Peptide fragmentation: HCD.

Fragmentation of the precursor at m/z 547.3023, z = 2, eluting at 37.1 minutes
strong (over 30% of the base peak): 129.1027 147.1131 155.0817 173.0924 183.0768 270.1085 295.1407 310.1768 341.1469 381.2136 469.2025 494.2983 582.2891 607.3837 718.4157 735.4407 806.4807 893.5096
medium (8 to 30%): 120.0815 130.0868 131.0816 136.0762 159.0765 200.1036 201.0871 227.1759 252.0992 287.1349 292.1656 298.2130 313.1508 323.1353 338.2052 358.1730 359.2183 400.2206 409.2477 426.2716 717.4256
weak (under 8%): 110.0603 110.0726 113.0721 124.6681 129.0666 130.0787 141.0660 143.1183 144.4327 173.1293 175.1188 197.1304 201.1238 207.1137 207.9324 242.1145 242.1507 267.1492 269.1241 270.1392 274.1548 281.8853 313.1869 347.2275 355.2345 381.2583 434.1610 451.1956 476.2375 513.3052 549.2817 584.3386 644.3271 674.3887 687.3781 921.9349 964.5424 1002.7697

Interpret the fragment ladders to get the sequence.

Precursor m/z = 547.3023, charge = 2+, neutral mass = 1092.590 Da.

y ladder (C-terminus first), start = water + proton (19.018):
y1 147.1131: +128.0953 = K
y2 310.1768: +163.0637 = Y
y3 381.2136: +71.0368 = A
y4 494.2983: +113.0847 = L/I
y5 607.3837: +113.0854 = L/I
y6 735.4407: +128.0570 = Q
y7 806.4807: +71.0400 = A
y8 893.5096: +87.0289 = S
y9 964.5424: +71.0328 = A
From the last y ion to the whole peptide (MH+): 129.05 = E

Record: peptide EASAQLLAYK, matched; mass 1092.582 Da, calculated. Caveat: nothing in these steps tells L from I.

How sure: secure
Explained peaks: y1 = 147.11, y2 = 310.18, y3 = 381.21, y4 = 494.30, y5 = 607.38, y6 = 735.44, y7 = 806.48, y8 = 893.51, y9 = 964.54, b2 = 201.09, y1-H2O = 129.10, y1-NH3 = 130.09, y2-H2O = 292.17, y6-NH3 = 718.42, b2-H2O = 183.08, b3-H2O = 270.11, b4-H2O = 341.15, b5-H2O = 469.20, b6-H2O = 582.29, a2 = 173.09, int. AS-CO = 131.08, int. AS-H2O = 141.07, int. AS = 159.08, int. AQ = 200.10, int. LL = 227.18, int. QL = 242.15, int. SAQ-H2O = 269.12, int. SAQ = 287.13, int. LLA = 298.21, int. AQL = 313.19, int. QLL = 355.23, int. ASAQ = 358.17, int. SAQL = 400.22, int. AQLL = 426.27, immonium Y = 136.08